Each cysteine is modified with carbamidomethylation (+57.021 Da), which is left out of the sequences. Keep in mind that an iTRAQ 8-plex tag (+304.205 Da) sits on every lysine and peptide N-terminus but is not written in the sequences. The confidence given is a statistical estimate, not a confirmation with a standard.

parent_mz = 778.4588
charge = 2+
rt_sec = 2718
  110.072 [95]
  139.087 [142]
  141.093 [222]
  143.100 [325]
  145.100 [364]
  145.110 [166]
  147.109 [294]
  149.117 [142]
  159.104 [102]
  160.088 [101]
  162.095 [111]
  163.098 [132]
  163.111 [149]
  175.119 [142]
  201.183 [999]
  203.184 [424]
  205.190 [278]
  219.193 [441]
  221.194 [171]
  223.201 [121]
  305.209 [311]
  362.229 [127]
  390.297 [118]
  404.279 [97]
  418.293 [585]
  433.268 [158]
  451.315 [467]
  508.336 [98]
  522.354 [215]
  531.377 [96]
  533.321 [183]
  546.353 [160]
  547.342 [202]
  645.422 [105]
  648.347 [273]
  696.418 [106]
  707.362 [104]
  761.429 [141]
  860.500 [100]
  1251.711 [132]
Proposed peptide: LDDLVSTGK
ID confidence: 99%
Modified residues: only the fixed ones | Chemical formula: C54[13C]14H118N16[15N]2O22 | Calculated mass: 1554.9078 Da | Matched intensity: 27% | Source protein: ATP-dependent RNA helicase DDX1 (DDX1, Q92499) | Location: 350-358 | Order not fixed by the main ion series: S6-T7
Fragment ions: 305.209 [tag ion]; 390.297 [a1]; 418.293 [b1]; 451.315 [y1]; 508.336 [y2]; 533.321 [b2]; 648.347 [b3]; 696.418 [y4]; 761.429 [b4]; 860.500 [b5]

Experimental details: The sample derives from Homo sapiens. Conditions of this sample: material: uterosacral ligament connective tissue. Enzymatic digestion was performed using trypsin. The measurements were made on Q Exactive.